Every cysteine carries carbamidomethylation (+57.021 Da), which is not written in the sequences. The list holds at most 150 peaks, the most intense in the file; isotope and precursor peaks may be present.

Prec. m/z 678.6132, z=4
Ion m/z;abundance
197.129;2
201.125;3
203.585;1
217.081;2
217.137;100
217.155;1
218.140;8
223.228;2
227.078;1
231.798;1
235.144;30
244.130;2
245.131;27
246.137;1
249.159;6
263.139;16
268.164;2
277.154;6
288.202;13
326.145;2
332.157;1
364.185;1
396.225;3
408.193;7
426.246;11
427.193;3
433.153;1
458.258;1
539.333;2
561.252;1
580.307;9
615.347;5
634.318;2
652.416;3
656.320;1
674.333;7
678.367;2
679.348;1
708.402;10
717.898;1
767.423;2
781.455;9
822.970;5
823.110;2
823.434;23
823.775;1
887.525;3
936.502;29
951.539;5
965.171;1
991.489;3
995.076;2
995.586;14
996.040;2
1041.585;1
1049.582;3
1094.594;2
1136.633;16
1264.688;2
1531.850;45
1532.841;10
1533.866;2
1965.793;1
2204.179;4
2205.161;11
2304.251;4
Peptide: MLYVTDSEKLPGLQSILDKYEIR
Estimated probability: 0.99
Alternative assignments: nothing close
Error: -0.5 ppm
Share of listed intensity explained: 81%
Backbone bonds with an ion: 15 of 22
Organism: Nitrososphaera viennensis
Observed mass: 2710.424 Da
Stretches of unproven order: M1-L2, T5-S7, E8-K9, G12-L13, Y20-E21, I22-R23
Identified fragments: {"217.14": "a2", "1531.85": "y13", "235.14": "internal-YV-CO", "936.50": "y7", "245.13": "b2", "823.43": "y6", "1136.63": "y9", "263.14": "internal-YV", "288.20": "y2", "2205.16": "y19", "708.40": "y5", "1532.84": "y13 M+1", "580.31": "y4", "218.14": "a2 M+1", "408.19": "b3", "277.15": "internal-LY", "249.16": "internal-LY-CO", "951.54": "y16++", "822.97": "y14++", "2304.25": "y20", "396.23": "internal-PGLQ", "1049.58": "y8", "201.13": "internal-VT", "823.11": "y21+++", "1264.69": "y10", "268.16": "internal-LPG", "217.08": "internal-TD", "244.13": "internal-DK", "1094.59": "y19-NH3++", "433.15": "internal-TDSE", "246.14": "b2 M+1", "364.19": "internal-YVT", "458.26": "internal-SEKL", "717.90": "y12++"}

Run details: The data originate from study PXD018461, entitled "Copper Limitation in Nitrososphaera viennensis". Species: Nitrososphaera viennensis EN76. Sample details: strain: EN76; material: cells; treatment: copper limitation (TETA chelator); time: 13 days; extract: TRIzol protein extract. The sample was digested using trypsin. The data come from Q Exactive Plus. Peaks come from MaxQuant's processed lists, in which most multiply charged fragments are given as 1+.